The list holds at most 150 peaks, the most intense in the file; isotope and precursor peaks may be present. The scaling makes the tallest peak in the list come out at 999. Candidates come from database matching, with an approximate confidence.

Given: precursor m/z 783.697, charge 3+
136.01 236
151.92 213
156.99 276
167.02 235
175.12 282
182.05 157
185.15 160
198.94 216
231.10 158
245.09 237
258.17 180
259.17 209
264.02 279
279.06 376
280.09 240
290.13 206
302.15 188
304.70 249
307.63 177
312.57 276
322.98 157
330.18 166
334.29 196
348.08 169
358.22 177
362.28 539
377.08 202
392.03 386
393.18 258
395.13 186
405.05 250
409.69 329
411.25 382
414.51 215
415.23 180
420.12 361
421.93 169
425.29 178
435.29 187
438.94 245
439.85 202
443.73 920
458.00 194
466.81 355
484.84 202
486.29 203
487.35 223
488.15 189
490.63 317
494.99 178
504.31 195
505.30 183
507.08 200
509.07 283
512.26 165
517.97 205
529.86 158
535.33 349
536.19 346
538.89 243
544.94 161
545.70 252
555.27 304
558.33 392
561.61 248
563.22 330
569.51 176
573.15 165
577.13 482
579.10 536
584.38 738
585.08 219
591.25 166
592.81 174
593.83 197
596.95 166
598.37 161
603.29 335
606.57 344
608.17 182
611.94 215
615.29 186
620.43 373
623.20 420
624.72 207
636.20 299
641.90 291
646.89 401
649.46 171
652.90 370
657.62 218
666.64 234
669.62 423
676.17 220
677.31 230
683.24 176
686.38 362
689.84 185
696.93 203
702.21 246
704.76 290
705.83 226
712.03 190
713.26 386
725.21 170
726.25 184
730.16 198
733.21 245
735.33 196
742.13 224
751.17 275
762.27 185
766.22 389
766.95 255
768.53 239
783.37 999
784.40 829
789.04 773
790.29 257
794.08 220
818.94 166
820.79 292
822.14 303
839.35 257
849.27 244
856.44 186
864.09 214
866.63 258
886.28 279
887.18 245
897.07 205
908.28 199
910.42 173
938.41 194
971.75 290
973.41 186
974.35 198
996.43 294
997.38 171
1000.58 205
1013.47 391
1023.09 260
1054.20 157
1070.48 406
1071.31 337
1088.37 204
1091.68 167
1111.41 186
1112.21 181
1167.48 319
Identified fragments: y1 +R 175.12; y2 +D 290.13; y3 +S 377.08; y5 +SL 577.13; y7 +PD 789.04; y8 +P 886.28; y9 +S 973.41; y10 +P 1070.48; y11 +P 1167.48; y11++ 584.38; y13++ +DA 677.31; b5 652.90; b7 +PV 849.27; b9 +FD 1111.41; y10 iso1 1071.31
Putative peptide: RLSES(+79.97)PVFDAPPSPPDSLSDR
Reliability: 90%
Other candidates: RLS(+79.97)ESPVFDAPPSPPDSLSDR [10%]
The peaks do not settle the modification site.
Modifications: phosphorylation on S5
Molecular formula: C98H154N27O38P
Matched intensity: 13%
Backbone bonds with an ion: 13 of 20
Precursor neutral mass: 2348.069 Da
Order taken from the database: R1-S5, P6-V7, P15-D16, S17-L18

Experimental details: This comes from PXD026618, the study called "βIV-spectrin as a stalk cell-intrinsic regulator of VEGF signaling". Species of origin: Mus musculus. Conditions of this sample: material: endothelial cells; extract: phosphopeptide enrichment, Fe-NTA. Analysis was carried out on Orbitrap Fusion Lumos. Fragments were measured at unit resolution, so match them within 0.5 m/z.